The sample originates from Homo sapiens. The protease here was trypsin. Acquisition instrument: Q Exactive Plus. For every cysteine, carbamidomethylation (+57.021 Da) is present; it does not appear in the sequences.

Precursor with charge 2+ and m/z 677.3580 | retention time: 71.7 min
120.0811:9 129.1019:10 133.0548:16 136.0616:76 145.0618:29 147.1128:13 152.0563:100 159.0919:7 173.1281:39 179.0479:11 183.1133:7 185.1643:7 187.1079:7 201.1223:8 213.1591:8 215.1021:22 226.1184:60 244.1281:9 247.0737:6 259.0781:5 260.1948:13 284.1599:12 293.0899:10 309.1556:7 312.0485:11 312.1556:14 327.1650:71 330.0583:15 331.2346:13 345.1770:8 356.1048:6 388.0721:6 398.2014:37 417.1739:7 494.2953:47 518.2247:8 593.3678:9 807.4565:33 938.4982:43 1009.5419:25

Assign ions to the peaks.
{"b3-H2O": 327.1650, "b2-H2O": 226.1184, "y4": 494.2953, "y8": 938.4982, "internal VT-CO": 173.1281, "b4-H2O": 398.2014, "y7": 807.4565, "b1": 145.0618, "y9": 1009.5419, "internal DV": 215.1021, "y1": 147.1128, "y2": 260.1948, "y3": 331.2346, "y1-H2O": 129.1019, "y5": 593.3678, "b2": 244.1281, "internal VT": 201.1223, "b3": 345.1770, "internal DV-CO": 187.1079, "internal VT-H2O": 183.1133, "internal MD": 247.0737}

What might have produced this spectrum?
- (carb)-TVTAMDVVYALK (probable)